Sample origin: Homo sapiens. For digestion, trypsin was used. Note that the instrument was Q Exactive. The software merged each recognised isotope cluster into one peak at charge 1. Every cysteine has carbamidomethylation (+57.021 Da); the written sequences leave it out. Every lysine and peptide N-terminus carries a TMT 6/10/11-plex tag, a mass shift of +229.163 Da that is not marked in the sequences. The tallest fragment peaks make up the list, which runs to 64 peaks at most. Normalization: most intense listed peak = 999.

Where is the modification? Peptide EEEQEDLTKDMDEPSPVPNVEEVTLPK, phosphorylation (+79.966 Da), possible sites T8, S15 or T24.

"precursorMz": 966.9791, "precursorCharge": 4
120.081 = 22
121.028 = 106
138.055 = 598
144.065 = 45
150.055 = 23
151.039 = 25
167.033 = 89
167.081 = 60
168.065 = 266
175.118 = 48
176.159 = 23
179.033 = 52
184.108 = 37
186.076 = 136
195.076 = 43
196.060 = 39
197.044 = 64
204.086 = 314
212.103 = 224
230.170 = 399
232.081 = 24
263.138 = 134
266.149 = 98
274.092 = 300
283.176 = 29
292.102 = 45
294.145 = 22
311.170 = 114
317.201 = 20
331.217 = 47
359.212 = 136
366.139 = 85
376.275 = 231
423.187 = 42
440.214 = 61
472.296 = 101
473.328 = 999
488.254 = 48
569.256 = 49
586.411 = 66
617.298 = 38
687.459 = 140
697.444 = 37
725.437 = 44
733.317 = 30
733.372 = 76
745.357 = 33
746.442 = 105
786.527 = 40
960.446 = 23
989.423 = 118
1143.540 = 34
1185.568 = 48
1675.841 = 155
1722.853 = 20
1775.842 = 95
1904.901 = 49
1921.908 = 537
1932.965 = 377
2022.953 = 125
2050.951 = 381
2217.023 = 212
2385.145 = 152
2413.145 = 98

S15 bears the modification, and the peptide is EEEQEDLTKDMDEPS(+79.97)PVPNVEEVTLPK. Supporting ion data: b10 at 1675.841, b12 at 1921.908 and b13 at 2050.951. Fit: S15, not T8. When tested against y4 at 687.459 and y5 at 786.527, the placement at S15 holds and the placement at T24 does not.

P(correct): 0.99
Identified fragments:
* 184.108 = internal PN-CO
* 212.103 = internal PN
* 230.170 = cleaved tag
* 311.170 = internal VPN
* 331.217 = a1
* 359.212 = b1
* 376.275 = y1
* 440.214 = internal PNVE
* 473.328 = y2
* 488.254 = b2
* 569.256 = internal PNVEE
* 586.411 = y3
* 617.298 = b3
* 687.459 = y4
* 745.357 = b4
* 786.527 = y5
* 989.423 = b6
* 1675.841 = b10
* 1921.908 = b12
* 2022.953 = a13
* 2050.951 = b13
* 2217.023 = b15-H3PO4
* 2413.145 = b17-H3PO4